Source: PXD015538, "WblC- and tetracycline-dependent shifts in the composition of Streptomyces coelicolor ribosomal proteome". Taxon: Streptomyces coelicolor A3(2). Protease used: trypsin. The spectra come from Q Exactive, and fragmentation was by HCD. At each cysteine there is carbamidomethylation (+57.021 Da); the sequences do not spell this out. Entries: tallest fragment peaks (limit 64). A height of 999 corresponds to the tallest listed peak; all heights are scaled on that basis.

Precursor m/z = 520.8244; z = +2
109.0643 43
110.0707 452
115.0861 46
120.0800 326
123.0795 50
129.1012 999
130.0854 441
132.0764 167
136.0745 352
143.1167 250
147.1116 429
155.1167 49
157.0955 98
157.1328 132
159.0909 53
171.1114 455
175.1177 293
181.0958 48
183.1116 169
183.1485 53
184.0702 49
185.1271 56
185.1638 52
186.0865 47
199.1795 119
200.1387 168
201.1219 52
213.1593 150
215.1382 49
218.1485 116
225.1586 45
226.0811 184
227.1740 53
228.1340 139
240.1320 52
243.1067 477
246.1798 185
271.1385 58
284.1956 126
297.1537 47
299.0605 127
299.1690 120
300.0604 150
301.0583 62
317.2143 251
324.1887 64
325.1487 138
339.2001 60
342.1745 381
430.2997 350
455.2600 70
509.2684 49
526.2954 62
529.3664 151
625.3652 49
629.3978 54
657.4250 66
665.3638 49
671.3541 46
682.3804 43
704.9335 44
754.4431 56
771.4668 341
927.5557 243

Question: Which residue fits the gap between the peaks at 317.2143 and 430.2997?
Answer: The separation is 113.0854, consistent with leucine or isoleucine (L/I) at residue mass 113.0841.

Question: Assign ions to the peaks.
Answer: y1 = 147.11, y2 = 246.18, y3 = 317.21, y4 = 430.30, y5 = 529.37, y6 = 657.43, y7 = 771.47, y9 = 927.56, b2 = 171.11, y1-H2O = 129.10, y1-NH3 = 130.09, y7-NH3 = 754.44, a2 = 143.12, int(GVN) = 271.14, int(VLA) = 284.20, int(VNQ) = 342.17, int(NQVL) = 455.26

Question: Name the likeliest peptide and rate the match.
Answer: IGVNQVLAVK (secure)

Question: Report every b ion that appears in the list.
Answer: b2.

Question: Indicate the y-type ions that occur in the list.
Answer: y1, y2, y3, y4, y5, y6, y7 and y9.